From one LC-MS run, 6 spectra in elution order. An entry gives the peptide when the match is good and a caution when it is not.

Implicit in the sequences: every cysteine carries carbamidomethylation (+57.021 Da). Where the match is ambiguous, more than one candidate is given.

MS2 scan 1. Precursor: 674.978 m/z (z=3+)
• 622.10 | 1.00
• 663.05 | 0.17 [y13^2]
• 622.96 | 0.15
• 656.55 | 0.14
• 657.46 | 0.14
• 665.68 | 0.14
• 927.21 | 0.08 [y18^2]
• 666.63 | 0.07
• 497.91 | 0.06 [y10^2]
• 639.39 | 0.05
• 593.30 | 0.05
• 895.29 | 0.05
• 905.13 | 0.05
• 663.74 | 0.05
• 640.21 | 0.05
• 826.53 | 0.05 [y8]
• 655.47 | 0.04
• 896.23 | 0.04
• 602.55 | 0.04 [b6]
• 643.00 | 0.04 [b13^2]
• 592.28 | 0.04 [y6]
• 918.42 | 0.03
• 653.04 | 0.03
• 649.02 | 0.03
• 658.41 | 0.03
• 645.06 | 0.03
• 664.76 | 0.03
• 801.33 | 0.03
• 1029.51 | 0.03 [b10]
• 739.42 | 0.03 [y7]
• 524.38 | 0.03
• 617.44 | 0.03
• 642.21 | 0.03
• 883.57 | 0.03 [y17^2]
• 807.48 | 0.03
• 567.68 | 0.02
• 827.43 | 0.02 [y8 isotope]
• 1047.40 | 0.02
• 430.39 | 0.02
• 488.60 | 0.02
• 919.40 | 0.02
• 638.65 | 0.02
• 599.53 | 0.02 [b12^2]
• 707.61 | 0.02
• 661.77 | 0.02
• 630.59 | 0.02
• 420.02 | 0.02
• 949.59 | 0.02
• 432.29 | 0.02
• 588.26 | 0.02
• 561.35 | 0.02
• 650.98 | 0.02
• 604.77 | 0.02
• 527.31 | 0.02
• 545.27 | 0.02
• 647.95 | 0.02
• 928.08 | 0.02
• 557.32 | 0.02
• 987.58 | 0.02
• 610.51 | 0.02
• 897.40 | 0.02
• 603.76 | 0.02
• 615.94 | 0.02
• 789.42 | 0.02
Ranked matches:
1. GISTDKPSENPASFGESGDK 0.75

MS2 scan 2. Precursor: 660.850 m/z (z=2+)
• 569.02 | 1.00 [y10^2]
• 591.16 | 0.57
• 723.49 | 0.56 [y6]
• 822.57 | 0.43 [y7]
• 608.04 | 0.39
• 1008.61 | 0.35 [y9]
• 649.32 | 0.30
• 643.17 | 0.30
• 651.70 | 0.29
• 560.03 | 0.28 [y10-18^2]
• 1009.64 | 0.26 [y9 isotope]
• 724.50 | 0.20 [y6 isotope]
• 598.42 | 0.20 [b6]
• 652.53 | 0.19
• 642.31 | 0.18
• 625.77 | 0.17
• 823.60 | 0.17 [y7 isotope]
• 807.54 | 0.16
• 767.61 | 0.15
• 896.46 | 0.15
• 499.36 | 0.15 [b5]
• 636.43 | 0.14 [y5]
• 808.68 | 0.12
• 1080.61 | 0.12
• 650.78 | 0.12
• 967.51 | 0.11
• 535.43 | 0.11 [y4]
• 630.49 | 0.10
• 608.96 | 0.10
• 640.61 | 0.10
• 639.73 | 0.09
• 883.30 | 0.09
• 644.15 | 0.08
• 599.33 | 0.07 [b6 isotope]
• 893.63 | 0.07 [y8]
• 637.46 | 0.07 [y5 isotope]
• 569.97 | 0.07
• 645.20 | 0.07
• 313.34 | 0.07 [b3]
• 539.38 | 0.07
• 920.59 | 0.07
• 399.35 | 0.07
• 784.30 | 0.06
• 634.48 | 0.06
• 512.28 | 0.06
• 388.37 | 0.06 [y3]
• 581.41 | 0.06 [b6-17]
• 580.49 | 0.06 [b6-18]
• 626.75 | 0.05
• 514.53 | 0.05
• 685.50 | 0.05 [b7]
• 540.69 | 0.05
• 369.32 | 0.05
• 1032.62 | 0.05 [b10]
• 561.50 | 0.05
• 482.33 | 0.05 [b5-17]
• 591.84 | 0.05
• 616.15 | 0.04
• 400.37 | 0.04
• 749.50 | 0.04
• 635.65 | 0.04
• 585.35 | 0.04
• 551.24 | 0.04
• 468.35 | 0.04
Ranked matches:
1. ALQN(+0.98)AVSTFVNR 0.95
Chemical formula: C57H93N17O19
Theoretical neutral mass: 1319.6834 Da
Backbone bonds with an ion: 9 of 11
Organism: Mus musculus
Order not fixed by the main ion series: A1-L2, N11-R12

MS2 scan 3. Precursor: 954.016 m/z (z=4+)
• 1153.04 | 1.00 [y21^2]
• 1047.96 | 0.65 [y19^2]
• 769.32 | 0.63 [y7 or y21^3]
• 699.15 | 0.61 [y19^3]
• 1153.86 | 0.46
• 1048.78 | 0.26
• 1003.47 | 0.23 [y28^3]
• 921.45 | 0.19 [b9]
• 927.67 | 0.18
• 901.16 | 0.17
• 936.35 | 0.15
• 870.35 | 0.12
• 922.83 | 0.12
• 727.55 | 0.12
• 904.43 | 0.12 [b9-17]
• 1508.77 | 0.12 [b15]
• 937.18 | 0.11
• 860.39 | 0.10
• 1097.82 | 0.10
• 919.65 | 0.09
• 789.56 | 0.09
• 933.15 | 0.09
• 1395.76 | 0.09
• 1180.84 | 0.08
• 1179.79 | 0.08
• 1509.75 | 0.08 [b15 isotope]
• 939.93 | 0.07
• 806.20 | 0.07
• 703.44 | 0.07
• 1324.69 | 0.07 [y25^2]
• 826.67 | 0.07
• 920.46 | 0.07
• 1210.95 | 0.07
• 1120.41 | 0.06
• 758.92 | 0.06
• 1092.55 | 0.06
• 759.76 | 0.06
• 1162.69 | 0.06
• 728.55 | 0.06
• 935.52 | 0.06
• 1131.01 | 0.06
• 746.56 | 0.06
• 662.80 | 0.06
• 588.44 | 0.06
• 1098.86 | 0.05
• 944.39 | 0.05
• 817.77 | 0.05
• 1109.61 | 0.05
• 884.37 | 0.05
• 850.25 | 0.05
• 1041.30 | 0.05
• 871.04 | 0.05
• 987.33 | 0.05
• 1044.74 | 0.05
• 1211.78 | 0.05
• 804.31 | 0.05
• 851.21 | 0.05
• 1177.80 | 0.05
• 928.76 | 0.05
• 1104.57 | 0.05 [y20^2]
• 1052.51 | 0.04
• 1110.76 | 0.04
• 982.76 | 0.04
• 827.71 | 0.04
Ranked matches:
1. LSSSFGNLDPFGTGQPLPPLQ(+0.98)IPQQSAQHSIVLPLK 0.15
2. LSSSFGNLDPFGTGQPLPPLQIPQQSAQHSIVLPLK as its M+1 isotope 0.15
3. LSSSFGNLDPFGTGQPLPPLQIPQQ(+0.98)SAQHSIVLPLK 0.10
4. LSSSFGNLDPFGTGQPLPPLQIPQQSAQ(+0.98)HSIVLPLK 0.10

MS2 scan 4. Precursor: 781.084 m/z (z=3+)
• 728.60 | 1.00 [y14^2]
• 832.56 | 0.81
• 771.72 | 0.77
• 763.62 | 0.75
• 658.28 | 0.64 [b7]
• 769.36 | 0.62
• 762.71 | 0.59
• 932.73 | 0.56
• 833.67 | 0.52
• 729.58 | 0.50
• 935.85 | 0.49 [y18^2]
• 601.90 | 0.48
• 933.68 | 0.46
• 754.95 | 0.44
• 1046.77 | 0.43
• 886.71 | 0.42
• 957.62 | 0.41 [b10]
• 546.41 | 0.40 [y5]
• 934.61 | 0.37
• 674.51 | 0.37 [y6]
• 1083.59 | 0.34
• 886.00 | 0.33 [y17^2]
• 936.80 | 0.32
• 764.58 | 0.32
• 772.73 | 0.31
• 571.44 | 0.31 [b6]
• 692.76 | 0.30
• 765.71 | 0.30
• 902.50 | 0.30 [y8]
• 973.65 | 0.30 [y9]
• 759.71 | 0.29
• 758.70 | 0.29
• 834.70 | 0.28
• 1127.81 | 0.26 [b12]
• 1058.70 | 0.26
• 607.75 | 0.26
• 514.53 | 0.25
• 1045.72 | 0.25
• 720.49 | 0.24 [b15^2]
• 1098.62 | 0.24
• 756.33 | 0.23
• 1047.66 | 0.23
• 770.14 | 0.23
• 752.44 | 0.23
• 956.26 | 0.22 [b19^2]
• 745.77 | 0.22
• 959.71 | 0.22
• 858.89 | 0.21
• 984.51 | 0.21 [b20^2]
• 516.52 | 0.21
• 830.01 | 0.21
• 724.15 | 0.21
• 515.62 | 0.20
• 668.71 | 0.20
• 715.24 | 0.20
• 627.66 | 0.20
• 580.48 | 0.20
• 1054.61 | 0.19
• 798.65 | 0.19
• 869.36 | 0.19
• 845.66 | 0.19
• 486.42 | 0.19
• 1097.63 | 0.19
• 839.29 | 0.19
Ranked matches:
1. ASELAVSEVAGLLQADLQN(+0.98)GLNK 0.75
2. ASELAVSEVAGLLQADLQNGLN(+0.98)K 0.10
Organism: Mus musculus

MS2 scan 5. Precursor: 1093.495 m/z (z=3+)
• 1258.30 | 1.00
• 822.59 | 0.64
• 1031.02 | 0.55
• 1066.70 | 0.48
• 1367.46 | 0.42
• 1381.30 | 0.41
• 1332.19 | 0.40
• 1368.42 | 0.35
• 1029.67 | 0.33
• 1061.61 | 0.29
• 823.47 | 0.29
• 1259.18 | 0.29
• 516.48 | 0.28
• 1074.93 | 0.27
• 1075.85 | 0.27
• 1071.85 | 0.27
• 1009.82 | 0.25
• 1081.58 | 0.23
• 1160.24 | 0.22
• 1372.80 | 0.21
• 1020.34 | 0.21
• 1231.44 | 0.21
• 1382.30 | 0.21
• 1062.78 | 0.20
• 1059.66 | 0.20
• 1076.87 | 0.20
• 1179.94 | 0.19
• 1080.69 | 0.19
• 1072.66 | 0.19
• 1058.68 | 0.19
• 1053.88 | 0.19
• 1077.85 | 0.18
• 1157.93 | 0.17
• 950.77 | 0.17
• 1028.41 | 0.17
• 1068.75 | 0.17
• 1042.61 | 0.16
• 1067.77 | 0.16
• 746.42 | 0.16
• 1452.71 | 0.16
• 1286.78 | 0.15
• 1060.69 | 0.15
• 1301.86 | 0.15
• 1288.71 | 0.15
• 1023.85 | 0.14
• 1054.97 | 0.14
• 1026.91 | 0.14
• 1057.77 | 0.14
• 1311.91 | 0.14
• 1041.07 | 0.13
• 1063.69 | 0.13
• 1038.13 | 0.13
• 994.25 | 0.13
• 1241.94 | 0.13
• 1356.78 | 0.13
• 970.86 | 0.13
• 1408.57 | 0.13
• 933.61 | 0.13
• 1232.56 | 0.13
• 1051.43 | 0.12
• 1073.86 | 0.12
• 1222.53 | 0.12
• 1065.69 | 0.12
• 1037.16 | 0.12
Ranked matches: no peptide assigned

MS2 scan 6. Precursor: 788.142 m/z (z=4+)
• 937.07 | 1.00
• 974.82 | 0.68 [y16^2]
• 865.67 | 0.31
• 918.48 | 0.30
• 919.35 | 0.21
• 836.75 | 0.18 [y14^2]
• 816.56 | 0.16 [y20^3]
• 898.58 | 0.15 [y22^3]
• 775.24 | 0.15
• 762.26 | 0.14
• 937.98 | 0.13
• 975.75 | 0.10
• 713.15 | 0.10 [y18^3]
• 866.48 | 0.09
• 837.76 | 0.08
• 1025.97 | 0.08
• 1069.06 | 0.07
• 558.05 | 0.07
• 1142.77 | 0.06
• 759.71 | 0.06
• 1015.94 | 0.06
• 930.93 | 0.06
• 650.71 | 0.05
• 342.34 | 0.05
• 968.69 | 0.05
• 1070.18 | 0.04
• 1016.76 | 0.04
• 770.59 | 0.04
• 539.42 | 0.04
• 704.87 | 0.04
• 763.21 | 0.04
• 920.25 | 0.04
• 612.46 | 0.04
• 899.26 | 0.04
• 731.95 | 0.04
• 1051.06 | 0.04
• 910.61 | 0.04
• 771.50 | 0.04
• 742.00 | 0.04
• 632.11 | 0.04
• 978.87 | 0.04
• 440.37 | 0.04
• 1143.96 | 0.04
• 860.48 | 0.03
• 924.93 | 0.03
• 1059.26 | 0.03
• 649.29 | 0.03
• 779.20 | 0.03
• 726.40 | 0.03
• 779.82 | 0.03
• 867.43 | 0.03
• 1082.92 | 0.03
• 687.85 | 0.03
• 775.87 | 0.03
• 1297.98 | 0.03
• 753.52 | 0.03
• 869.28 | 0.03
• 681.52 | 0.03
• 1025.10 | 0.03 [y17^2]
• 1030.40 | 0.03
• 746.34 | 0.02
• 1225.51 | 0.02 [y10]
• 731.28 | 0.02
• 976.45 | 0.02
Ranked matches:
1. N(+0.98)NIDVFYFSTLYPLHVLFVEDGKM(+15.99)DR 0.15
2. NNIDVFYFSTLYPLHVLFVEDGKM(+15.99)DR(+0.98) 0.10
3. NN(+0.98)IDVFYFSTLYPLHVLFVEDGKM(+15.99)DR 0.10

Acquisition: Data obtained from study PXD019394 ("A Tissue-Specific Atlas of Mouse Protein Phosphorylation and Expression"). Organism: Mus musculus. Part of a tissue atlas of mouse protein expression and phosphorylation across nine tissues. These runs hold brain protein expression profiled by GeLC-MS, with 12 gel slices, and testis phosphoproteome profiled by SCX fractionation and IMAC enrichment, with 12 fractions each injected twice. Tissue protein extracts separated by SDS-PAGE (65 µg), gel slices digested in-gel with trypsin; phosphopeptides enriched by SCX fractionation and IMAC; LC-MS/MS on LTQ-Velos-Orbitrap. Recorded for this sample: run type: fraction series; material: brain; extract: whole proteome, in-gel tryptic digest; fraction: 5. The proteins were cleaved with trypsin. Ions fragmented via CID. Expect fragment mass errors of up to 0.5 m/z.